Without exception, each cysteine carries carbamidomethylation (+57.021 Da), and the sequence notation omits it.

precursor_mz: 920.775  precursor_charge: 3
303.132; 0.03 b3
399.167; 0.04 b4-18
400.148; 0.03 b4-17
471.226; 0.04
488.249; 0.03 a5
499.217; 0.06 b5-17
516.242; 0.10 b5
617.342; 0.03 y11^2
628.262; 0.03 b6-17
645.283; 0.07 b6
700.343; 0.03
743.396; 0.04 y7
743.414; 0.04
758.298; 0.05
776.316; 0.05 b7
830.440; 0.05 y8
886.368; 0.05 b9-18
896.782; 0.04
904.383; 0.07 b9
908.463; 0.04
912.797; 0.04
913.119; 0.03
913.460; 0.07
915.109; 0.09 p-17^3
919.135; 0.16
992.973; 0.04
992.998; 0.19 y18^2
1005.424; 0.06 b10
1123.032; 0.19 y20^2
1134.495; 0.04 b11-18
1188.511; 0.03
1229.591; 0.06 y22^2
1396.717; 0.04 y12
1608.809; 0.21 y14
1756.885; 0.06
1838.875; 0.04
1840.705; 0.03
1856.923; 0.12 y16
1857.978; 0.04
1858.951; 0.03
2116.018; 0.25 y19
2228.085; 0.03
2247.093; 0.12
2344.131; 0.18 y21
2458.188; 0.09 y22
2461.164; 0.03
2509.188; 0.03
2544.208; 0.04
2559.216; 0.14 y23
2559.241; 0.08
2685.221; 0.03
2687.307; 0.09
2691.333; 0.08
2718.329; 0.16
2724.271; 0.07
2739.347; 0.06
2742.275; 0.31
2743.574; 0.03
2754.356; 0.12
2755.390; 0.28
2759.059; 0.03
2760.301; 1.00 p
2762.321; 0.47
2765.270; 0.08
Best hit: SNTNVEMGATFPDYKFQSPVNTNAK
ID confidence: 0.99
Modified residues: none
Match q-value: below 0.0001
Protein match: TlpA family protein disulfide reductase (D1632_04710, A0A3M7LEG8)
Taxon: Chryseobacterium nematophagum
Precursor neutral mass: 2759.303 Da

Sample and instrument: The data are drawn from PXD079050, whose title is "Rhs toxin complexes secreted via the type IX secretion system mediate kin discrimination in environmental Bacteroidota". The sample derives from Chryseobacterium nematophagum. The sample: material: culture supernatant (secreted proteins); genotype: wild type; time: overnight culture; extract: TCA precipitation. Cleaved with trypsin. Acquisition was done on timsTOF HT.